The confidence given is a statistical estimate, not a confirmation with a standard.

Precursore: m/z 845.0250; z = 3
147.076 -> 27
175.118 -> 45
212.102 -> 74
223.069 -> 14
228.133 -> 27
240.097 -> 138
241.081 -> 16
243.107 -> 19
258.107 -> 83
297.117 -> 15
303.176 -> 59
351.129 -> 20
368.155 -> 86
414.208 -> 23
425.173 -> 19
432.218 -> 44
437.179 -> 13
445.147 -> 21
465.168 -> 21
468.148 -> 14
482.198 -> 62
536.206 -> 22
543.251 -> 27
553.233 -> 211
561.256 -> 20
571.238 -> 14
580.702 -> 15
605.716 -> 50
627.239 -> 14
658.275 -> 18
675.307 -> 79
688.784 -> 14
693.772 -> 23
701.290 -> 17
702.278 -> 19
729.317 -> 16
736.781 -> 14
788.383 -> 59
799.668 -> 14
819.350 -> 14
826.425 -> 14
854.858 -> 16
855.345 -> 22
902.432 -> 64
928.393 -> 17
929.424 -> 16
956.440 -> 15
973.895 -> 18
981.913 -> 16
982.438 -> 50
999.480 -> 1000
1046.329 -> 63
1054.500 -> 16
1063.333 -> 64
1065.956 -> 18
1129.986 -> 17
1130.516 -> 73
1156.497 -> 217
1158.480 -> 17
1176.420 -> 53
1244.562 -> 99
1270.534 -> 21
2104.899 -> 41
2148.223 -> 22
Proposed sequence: EQQNAFYEILNMPNLNEEQR with an iron(III) ion in place of three protons (+52.911 Da) (unlocalised)
Probability: 90%
Protein's organism: Staphylococcus aureus
Precursor neutral mass: 2532.053 Da
Assigned peaks: 175.118 [y1]; 212.102 [int PN]; 228.133 [int LN]; 240.097 [b2-H2O]; 241.081 [b2-NH3]; 243.107 [int QN]; 258.107 [b2]; 303.176 [y2]; 368.155 [b3-H2O]; 414.208 [y3-H2O]; 432.218 [y3]; 482.198 [b4-H2O]; 543.251 [y4-H2O]; 553.233 [b5-H2O]; 561.256 [y4]; 571.238 [b5]; 658.275 [y5-NH3]; 675.307 [y5]; 701.290 [b6-NH3]; 788.383 [y6]; 902.432 [y7]; 981.913 [y15^2+]; 982.438 [y8-NH3]; 999.480 [y8]; 1063.333 [b8]; 1065.956 [y17-NH3^2+]; 1129.986 [y18-NH3^2+]; 1130.516 [y9]; 1176.420 [b9]; 1244.562 [y10]

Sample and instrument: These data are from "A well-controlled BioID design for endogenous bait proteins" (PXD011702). Sample source (organism): Homo sapiens. Recorded for this sample: strain: HCT116; material: cells; treatment: doxorubicin and biotin; dose: doxorubicin 1 µM; biotin 50 µM; time: 24 h; medium: McCoy's 5A with dialyzed FBS; extract: streptavidin enrichment of biotinylated proteins. The protease used was trypsin. MS instrument: Q Exactive. Processing: isotope clusters collapsed and converted to charge 1; other peaks left as measured.